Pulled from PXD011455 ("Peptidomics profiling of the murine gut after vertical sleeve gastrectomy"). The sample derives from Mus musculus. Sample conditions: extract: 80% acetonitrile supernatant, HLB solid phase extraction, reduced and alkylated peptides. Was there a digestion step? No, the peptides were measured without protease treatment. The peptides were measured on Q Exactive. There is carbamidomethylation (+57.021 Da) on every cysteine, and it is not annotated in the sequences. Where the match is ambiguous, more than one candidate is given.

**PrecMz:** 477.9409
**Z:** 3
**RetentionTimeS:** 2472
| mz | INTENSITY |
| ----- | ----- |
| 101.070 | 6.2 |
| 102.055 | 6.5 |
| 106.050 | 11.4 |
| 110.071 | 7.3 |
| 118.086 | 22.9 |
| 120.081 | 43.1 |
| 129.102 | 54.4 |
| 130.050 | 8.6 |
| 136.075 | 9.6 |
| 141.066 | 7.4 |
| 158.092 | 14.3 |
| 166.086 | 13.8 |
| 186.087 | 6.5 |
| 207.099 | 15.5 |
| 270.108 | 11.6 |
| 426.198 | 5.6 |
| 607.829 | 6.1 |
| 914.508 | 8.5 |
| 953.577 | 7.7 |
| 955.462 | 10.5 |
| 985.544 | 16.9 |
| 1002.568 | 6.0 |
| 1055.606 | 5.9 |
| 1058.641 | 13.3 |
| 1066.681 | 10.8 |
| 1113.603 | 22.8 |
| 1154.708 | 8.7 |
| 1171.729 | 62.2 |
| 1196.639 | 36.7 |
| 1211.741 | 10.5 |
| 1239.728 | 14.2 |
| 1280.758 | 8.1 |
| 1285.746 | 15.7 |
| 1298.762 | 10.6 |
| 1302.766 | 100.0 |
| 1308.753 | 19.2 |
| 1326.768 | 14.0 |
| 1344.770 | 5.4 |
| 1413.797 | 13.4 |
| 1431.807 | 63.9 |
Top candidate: (ac)-SMLRLQKRLASS
Estimated confidence: good
Close rivals: -
Precursor error: -1.3 ppm
Bonds covered: 6 of 11
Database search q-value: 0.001
Protein match: Large ribosomal subunit protein eL19 (Rpl19, P84099)
Position in protein: 2-13
Species: Mus musculus
Residues the ladder does not order: R4-R8, L9-A10
Peak identities:
mz,ion
106.05,y1
1058.64,y9
1171.73,y10
1302.77,y11
130.05,b1
1055.61,b8
1239.73,b10
1326.77,b11
1154.71,y10-NH3
1285.75,y11-NH3
1308.75,b11-H2O
102.06,a1
1211.74,a10
1431.81,prec
101.07,imm. Q